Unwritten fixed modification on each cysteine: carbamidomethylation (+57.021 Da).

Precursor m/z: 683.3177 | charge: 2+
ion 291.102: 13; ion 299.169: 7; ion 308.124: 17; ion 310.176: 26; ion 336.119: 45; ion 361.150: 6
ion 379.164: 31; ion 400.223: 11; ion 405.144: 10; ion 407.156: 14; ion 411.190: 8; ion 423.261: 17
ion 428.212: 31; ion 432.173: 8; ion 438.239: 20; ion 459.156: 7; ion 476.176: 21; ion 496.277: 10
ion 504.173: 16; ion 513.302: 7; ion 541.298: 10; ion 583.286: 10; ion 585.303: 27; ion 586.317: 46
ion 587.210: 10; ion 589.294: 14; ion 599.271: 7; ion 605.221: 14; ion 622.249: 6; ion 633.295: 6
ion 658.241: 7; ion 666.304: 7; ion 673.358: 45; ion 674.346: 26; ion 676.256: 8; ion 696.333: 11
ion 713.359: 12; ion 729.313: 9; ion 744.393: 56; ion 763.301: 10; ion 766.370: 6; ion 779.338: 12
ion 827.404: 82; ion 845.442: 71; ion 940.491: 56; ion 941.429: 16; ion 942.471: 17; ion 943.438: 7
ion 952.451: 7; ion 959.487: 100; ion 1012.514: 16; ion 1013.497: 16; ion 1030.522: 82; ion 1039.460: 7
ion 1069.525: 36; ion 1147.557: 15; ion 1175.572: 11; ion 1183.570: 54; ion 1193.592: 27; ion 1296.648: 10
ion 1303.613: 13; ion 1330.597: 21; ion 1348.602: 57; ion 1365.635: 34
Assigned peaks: 310.176 y2+, 423.261 y3+, 586.317 y4+, 673.358 y5+, 744.393 y6+, 845.442 y7+, 959.487 y8+, 1030.522 y9+, 1193.592 y10+, 336.119 b3+, 407.156 b4+, 622.249 b6+, 1012.514 y9-H2O+, 1013.497 y9-NH3+, 1175.572 y10-H2O+, 504.173 b5-NH3+, 605.221 b6-NH3+, 676.256 b7-NH3+, 308.124 a3+, 379.164 a4+, 1365.635 prec+
Potential peptides:
#1 N[Deamidated]GYANTASYLYK (prob. 0.95)
Precursor error: -2.9 ppm
Bonds covered: 9 of 11

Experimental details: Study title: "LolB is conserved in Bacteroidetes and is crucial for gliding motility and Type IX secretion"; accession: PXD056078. The sample was obtained from Flavobacterium johnsoniae. The proteins had been digested by trypsin. Mass spectrometer: timsTOF Pro.